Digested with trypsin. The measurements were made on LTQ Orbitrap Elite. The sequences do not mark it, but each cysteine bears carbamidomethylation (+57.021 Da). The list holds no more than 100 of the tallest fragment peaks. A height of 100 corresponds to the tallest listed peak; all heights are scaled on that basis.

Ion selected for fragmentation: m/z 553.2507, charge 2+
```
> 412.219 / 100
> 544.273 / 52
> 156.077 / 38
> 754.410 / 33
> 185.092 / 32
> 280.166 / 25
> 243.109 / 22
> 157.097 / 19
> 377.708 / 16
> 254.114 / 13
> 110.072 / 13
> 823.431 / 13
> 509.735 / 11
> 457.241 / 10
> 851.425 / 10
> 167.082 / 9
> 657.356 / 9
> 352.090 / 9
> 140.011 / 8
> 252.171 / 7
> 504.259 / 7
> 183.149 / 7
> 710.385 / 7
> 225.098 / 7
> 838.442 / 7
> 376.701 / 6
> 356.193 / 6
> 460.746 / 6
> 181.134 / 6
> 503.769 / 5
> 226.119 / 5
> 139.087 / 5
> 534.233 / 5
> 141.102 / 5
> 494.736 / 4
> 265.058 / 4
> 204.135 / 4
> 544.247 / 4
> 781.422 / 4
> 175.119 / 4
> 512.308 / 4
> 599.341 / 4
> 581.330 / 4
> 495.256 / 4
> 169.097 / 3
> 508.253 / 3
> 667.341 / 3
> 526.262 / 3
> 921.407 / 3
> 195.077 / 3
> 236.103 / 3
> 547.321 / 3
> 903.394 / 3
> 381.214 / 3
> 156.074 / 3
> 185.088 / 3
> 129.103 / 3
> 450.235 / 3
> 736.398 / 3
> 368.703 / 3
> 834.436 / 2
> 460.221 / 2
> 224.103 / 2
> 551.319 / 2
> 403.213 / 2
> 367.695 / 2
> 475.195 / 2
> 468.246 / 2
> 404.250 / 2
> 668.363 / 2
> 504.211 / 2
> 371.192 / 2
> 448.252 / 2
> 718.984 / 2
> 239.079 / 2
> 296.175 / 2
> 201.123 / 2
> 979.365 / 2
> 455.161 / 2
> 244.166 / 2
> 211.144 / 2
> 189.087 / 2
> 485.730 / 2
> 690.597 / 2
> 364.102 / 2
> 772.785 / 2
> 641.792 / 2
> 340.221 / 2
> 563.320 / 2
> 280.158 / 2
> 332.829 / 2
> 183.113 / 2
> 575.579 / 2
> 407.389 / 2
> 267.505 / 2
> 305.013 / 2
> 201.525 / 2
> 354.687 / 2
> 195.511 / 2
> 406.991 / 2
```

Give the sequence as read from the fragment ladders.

Precursor: m/z 553.2507; charge: 2+; neutral mass: 1104.487 Da.

With water plus a proton (19.018) as the starting point, the y ladder from the C-terminus reads:
y1 156.077: +137.059 = H
y2 243.109: +87.032 = S
y3 356.193: +113.084 = L/I
y4 457.241: +101.048 = T
y5 544.273: +87.032 = S
y6 657.356: +113.083 = L/I
y7 754.410: +97.054 = P
y8 921.407: +166.997 = S(+79.97)
What is left from the last y ion to MH+: 184.09 = a gap that may be P + S (this step gives no order)

The b ions, taken from the N-terminus, build up from a proton (1.007):
b2 185.092: +184.085 = a gap that may be P + S (this step gives no order)
b3 352.090: +166.998 = S(+79.97)

These steps get as far as <184.085>S(ph)PLSTLSH, leaving the gaps open. I and L are not distinguished.

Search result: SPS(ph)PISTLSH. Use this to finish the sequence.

- SP: calculated 184.085, observed 184.085
The peptide's calculated mass is 1104.485 Da.

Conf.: confident
Peak annotations: 412.22 (y(8)-H3PO4++), 544.27 (y(5)), 156.08 (y(1)), 754.41 (y(7)), 185.09 (b(2)), 243.11 (y(2)), 157.10 (a(2)), 377.71 (y(7)++), 254.11 (b(3)-H3PO4), 110.07 (imm H), 823.43 (y(8)-H3PO4), 509.74 (y(9)++), 457.24 (y(4)), 167.08 (b(2)-H2O), 657.36 (y(6)), 352.09 (b(3)), 504.26 (prec-H3PO4++), 183.15 (internal-PI-CO), 225.10 (y(2)-H2O), 356.19 (y(3)), 460.75 (y(9)-H3PO4++), 265.06 (internal-PS(ph)), 544.25 (prec-H2O++), 512.31 (internal-PISTL), 599.34 (internal-PISTLS), 526.26 (y(5)-H2O), 921.41 (y(8)), 903.39 (y(8)-H2O), 736.40 (y(7)-H2O), 368.70 (y(7)-H2O++), 475.20 (internal-PS(ph)PI), 201.12 (internal-IS), 211.14 (internal-PI), 189.09 (internal-ST), 183.11 (internal-IS-H2O)